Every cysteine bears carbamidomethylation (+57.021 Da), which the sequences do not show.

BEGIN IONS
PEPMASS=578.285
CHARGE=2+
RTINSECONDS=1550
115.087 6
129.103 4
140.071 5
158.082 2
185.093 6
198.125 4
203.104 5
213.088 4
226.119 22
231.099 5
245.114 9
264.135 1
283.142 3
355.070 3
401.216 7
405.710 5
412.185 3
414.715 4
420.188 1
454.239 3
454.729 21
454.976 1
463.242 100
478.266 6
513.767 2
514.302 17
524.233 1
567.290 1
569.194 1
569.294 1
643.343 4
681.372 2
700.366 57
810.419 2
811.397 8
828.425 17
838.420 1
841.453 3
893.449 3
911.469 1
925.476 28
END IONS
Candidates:
- ETPQGELRPE | high, 90%
Mods: none
Elemental formula: C48H78N14O19
Theoretical neutral mass: 1154.5568 Da
From protein: SH3 domain-binding protein 5-like (SH3BP5L, Q7L8J4)
Precursor neutral mass: 1154.555 Da
Residues whose order the peaks leave open: P9-E10
Fragment ions: {"198.125": "internal PQ-CO", "203.104": "a2", "213.088": "b2-H2O", "226.119": "internal PQ", "231.099": "b2", "245.114": "y2", "283.142": "internal PQG", "401.216": "y3", "405.710": "y7-H2O^2+", "412.185": "internal PQGE", "414.715": "y7^2+", "454.239": "y8-H2O^2+", "454.729": "y8-NH3^2+", "463.242": "y8^2+", "513.767": "y9^2+", "514.302": "y4", "643.343": "y5", "681.372": "internal PQGELR", "700.366": "y6", "810.419": "y7-H2O", "811.397": "y7-NH3", "828.425": "y7", "893.449": "b8-H2O", "911.469": "b8", "925.476": "y8"}

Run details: The biological material was derived from Homo sapiens. The experiment used HCD for fragmentation.